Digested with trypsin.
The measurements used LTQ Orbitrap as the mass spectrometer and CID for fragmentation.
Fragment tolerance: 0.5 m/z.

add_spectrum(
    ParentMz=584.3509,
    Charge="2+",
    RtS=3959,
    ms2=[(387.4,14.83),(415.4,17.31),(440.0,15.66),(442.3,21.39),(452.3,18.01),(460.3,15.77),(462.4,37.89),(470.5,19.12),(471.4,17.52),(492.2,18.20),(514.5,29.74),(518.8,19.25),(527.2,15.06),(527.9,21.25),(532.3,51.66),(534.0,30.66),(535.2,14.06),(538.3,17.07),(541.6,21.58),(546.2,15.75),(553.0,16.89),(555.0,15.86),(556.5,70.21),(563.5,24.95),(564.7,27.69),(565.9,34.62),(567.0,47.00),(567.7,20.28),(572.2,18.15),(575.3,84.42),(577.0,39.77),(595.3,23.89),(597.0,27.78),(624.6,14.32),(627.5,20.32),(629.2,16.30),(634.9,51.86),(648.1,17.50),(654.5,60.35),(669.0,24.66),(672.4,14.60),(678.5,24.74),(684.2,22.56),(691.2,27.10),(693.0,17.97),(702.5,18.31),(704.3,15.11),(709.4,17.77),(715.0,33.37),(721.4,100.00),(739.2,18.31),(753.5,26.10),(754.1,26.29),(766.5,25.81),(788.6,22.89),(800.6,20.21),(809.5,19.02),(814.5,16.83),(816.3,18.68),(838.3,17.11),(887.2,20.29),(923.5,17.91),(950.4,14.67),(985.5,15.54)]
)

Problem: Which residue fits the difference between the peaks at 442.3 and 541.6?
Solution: Delta = 99.3; match: valine (V) (residue mass 99.1).

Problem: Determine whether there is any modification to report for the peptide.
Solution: No, none.

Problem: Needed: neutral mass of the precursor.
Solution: Take the m/z, subtract 1.00728, multiply what remains by 2, and you get 1166.687 Da.

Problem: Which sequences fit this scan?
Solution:
* MIGLVLVTHGK [firm]

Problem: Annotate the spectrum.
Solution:
| m/z | ion |
|---|---|
| 387.4 | a4 |
| 415.4 | b4 |
| 442.3 | y4 |
| 462.4 | y9++ |
| 514.5 | b5 |
| 541.6 | y5 |
| 575.3 | parent-H2O++ |
| 627.5 | b6 |
| 654.5 | y6 |
| 753.5 | y7 |
| 809.5 | b8-H2O |
| 923.5 | y9 |

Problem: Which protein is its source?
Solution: PTS fructose transporter subunit IIA (E0H31_11680, A0A1Q8H8S4, Rhizobium leguminosarum), residues 1 to 11.

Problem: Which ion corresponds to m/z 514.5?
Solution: That peak, m/z 514.5, is b5: the first 5 residues (MIGLV), charge 1+.

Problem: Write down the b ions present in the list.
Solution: b4, b5 and b6.